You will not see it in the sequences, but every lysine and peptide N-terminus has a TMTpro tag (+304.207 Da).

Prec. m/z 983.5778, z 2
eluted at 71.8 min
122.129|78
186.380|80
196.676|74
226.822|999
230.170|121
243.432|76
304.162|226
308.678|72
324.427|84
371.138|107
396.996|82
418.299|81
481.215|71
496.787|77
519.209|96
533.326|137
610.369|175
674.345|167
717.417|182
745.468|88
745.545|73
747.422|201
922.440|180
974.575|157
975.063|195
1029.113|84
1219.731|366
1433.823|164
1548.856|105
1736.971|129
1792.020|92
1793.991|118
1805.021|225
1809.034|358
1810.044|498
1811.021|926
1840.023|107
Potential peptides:
- LDVDKLGALEER 99%
Formula: C74[13C]14H150N18[15N]4O27; Theoretical neutral mass: 1965.1392 Da; Precursor mass error: +0.9 ppm; Explained intensity: 32%; Bonds covered: 6 of 11; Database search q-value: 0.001; Neutral mass: 1965.141 Da; Stretches of unproven order: V3-D4, K5-L6, G7-E10
Ions assigned:
304.16,y2 +ER
674.35,y6
1219.73,y8 +KL
610.37,y8^2
1433.82,y10 +VD
717.42,y10^2
1548.86,y11 +D
418.30,b1 +L
533.33,b2 +D
747.42,b4 +VD
1792.02,b11
974.58,precursor-18^2
975.06,precursor-17^2

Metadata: The digestion used trypsin. Instrument of acquisition: Orbitrap Fusion Lumos.